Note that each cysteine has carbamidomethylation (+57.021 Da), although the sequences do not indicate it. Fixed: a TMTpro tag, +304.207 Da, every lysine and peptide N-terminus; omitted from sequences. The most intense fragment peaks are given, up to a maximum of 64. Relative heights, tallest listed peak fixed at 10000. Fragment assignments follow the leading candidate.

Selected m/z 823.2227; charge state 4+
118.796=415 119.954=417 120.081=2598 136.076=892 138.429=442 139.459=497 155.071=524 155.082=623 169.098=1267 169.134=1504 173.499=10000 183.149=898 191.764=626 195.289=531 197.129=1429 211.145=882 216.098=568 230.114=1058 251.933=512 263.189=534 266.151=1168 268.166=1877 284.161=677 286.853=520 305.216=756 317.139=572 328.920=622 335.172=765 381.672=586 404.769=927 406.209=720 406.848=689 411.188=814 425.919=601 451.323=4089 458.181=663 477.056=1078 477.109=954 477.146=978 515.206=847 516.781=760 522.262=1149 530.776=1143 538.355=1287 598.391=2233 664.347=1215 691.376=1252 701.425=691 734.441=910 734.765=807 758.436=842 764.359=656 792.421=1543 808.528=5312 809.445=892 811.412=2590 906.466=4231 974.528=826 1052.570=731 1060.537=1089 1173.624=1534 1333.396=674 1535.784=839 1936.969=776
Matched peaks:
120.081,F immonium
266.151,int PVS-H2O
268.166,int PGL
284.161,int PVS
305.216,whole tag
404.769,y4^2
451.323,y1
598.391,y2
691.376,b3
792.421,b4
808.528,y4
906.466,b5
1060.537,b7
1173.624,b8
1535.784,b11
ID: EWATNPGLFSQPVPAVPVSSIPLFK - 0.90
PTMs: only the fixed ones
Precursor error: +6.4 ppm
Explained intensity: 38%
Bond coverage: 9 of 24
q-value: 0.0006
Protein match: NGFI-A-binding protein 2 (Nab2, Q61127)
Organism: Mus musculus
Neutral mass: 3288.862 Da
Stretches of unproven order: E1-A3, P6-G7, F9-Q11, P12-I21, P22-L23

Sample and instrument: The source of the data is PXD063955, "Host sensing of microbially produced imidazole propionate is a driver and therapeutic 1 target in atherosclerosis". The sample comes from Mus musculus. Enzyme used for proteolysis: trypsin. Mass spectrometer: Orbitrap Fusion. Fragmentation method: HCD.